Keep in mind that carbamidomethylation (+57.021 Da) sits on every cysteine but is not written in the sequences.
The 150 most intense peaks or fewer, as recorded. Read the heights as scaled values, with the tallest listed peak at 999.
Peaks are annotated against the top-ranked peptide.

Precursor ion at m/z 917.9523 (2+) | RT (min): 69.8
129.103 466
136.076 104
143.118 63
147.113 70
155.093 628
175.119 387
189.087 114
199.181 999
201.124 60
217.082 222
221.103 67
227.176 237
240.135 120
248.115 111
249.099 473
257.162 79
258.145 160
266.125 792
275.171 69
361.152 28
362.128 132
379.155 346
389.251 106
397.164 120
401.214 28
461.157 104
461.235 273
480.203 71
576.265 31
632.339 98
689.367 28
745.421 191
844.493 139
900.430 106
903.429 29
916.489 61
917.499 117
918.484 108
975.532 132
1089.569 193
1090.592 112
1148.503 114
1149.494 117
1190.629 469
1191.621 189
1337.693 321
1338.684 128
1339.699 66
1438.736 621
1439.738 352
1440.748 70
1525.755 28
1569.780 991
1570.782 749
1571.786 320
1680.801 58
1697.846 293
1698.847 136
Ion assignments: y1 175.119; b2-H2O 248.115; b2-NH3 249.099; b2 266.125; b3-H2O 379.155; y3 389.251; b3 397.164; b4-H2O 480.203; y5 632.339; y6 745.421; y7 844.493; y8 975.532; y9 1089.569; y10 1190.629; y11 1337.693; y12 1438.736; y12 M+1 1439.738; y12 M+2 1440.748; y13 1569.780; y13 M+1 1570.782; y13 M+2 1571.786; y14-NH3 1680.801; y14 1697.846; y14 M+1 1698.847
Call: HQMTFTNMVINETLR
Chance of being right: 99%
Monoisotopic mass: 1833.8866 Da
Error: +1.9 ppm
Cleavages seen: 12 of 14
Observed mass: 1833.890 Da
Residues whose order the peaks leave open: N11-E12, T13-L14

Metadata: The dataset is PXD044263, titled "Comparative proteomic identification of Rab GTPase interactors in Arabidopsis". organism=Arabidopsis thaliana. The study sought candidate interactors of post-Golgi Rab GTPases in Arabidopsis roots. GFP-tagged RAB-A5c, RAB-A2a and RAB-G3f were pulled down with anti-GFP beads from crosslinked microsomes, with untagged wild-type Col-0 plants as control, about three replicates per line. Interactor lists were ranked by comparing the proteomes. Experimental condition: strain: Col-0; material: roots; treatment: naphthyl acetic acid; dose: 5 µM; time: 3 days after treatment (17 days growth); medium: 0.3x Murashige and Skoog, 1% sucrose, liquid; extract: anti-GFP co-immunoprecipitation of crosslinked microsomes. The enzyme used for digestion was trypsin. MS/MS acquired on Q Exactive.